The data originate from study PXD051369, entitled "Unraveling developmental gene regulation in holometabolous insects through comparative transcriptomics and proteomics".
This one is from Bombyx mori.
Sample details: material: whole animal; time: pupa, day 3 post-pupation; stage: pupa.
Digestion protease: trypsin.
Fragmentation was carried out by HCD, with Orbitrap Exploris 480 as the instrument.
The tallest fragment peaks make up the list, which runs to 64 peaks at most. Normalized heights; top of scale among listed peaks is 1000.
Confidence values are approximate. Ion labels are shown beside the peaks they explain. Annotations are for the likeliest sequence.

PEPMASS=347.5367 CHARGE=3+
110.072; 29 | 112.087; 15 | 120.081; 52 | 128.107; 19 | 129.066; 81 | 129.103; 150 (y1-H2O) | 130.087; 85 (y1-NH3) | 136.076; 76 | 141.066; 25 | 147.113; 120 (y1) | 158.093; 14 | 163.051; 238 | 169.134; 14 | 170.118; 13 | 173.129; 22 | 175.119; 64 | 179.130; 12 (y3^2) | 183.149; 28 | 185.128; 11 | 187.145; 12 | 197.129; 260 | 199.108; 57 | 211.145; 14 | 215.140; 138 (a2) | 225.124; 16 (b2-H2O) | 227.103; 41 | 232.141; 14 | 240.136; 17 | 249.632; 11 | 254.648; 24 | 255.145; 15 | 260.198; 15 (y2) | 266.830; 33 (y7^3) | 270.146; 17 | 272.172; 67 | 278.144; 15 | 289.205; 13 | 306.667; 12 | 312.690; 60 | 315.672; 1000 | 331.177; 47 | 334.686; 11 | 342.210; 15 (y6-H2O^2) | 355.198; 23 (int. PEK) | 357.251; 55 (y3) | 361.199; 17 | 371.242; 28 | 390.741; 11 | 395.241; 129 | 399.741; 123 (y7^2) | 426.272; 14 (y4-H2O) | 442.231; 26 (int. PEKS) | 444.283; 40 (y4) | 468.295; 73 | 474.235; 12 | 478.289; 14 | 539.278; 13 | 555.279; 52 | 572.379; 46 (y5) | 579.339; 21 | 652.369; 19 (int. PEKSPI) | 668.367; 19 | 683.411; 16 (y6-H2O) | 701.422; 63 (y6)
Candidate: EIPEKSPIK
Posterior probability: 99%
Modified residues: none
Formula: C47H81N11O15
Mass error: -3.0 ppm
Backbone bonds with an ion: 7 of 8
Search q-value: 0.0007
Observed mass: 1039.588 Da
Residues the ladder does not order: E1-I2